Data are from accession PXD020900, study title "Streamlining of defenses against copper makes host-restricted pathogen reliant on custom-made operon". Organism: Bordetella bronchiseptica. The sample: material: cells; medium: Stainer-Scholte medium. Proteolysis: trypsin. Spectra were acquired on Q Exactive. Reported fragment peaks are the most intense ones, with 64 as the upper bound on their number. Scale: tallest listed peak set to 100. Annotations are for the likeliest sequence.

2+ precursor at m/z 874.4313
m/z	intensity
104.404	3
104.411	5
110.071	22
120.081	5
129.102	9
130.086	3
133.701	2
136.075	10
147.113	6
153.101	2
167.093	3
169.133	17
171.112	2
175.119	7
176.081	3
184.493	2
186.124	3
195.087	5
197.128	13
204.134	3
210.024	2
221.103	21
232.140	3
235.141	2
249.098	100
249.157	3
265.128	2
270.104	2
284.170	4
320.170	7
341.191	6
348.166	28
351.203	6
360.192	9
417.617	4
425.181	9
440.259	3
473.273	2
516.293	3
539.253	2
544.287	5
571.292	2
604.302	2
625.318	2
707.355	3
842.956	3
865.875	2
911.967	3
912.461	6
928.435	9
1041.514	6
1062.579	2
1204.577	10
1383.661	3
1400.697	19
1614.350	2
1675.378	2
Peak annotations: 110.07 [immonium H] | 129.10 [y(1)-H2O] | 130.09 [y(1)-NH3] | 136.08 [immonium Y] | 147.11 [y(1)] | 167.09 [internal GH-CO] | 169.13 [internal VP-CO] | 195.09 [internal GH] | 197.13 [internal VP] | 221.10 [a(2)] | 249.10 [b(2)] | 284.17 [y(2)] | 320.17 [a(3)] | 341.19 [y(3)] | 348.17 [b(3)] | 360.19 [internal PVY] | 440.26 [y(4)] | 473.27 [internal PVYI] | 516.29 [a(5)] | 544.29 [b(5)] | 707.36 [b(6)] | 928.44 [y(8)] | 1041.51 [y(9)] | 1204.58 [y(10)] | 1383.66 [y(12)-NH3] | 1400.70 [y(12)]
Call: [-17.0265]-QHVPVYINENMVGHK
Confidence in the match: 0.99
Could also be: none close
Molecular formula: C78H118N22O22S
Share of listed intensity explained: 77%
Bond coverage: 9 of 14
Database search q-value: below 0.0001
Source protein: Small ribosomal subunit protein uS19 (rpsS, Q7WRC1)
Measured neutral mass: 1746.848 Da